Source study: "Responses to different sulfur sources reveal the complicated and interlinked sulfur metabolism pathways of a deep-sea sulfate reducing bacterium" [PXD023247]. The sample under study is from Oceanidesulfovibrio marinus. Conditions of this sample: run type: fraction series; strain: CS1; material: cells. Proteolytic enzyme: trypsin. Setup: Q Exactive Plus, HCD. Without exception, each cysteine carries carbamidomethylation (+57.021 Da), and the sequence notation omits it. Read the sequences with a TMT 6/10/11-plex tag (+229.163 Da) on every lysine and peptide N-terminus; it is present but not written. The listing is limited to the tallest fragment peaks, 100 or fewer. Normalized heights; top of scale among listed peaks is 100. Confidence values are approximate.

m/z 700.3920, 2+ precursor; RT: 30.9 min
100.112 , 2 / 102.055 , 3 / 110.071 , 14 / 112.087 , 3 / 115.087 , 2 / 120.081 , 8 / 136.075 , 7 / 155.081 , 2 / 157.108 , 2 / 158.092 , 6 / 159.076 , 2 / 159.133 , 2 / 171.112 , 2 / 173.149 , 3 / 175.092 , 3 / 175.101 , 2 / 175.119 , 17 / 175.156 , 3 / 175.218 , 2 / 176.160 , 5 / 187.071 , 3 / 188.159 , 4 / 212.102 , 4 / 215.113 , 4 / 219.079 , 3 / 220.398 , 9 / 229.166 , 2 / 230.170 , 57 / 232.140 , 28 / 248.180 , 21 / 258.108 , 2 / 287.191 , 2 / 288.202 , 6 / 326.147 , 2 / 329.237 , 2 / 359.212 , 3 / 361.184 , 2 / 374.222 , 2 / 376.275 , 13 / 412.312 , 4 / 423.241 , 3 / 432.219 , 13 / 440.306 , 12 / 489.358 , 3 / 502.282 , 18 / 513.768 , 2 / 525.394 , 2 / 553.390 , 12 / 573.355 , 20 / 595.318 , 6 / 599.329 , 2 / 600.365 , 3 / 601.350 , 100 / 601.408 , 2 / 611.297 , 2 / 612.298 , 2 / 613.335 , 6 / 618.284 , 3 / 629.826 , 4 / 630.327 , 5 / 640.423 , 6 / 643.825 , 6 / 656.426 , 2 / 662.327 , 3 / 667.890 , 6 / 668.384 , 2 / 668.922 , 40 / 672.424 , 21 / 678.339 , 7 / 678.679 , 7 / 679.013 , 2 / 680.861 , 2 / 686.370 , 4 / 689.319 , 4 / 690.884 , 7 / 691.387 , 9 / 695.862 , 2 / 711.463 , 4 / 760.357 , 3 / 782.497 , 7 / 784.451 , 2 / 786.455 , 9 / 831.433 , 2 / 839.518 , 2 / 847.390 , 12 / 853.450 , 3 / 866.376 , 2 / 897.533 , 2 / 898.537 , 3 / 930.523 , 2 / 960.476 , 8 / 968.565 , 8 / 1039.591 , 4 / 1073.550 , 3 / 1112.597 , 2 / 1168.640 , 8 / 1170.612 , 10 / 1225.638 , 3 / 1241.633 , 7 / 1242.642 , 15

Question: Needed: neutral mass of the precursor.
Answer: The value is 1398.769 Da, the product of (m/z − 1.00728) and 2.

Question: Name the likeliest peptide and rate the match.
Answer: PLLSAAGEAEGR
Reliability: 99%

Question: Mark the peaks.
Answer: 102.055: E immonium; 112.087: R-NH3 immonium; 157.108: y1-H2O; 158.092: y1-NH3; 175.119: y1; 215.113: y2-NH3; 230.170: cleaved tag; 232.140: y2; 258.108: AGE internal; 361.184: y3; 412.312: a2; 432.219: y4; 440.306: b2; 525.394: a3; 553.390: b3; 618.284: y6; 640.423: b4; 689.319: y7; 691.387: parent-H2O^2; 711.463: b5; 760.357: y8; 782.497: b6; 839.518: b7; 847.390: y9; 960.476: y10; 968.565: b8; 1039.591: b9; 1073.550: y11; 1168.640: b10

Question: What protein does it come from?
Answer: HAMP domain-containing protein (E8L03_16160, A0ABX6NL67), residues 280 to 291; number of other genes with the same peptide: 1.

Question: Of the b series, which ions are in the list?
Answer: b2, b3, b4, b5, b6, b7, b8, b9 and b10.

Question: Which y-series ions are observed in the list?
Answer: y1, y2, y3, y4, y6, y7, y8, y9, y10 and y11.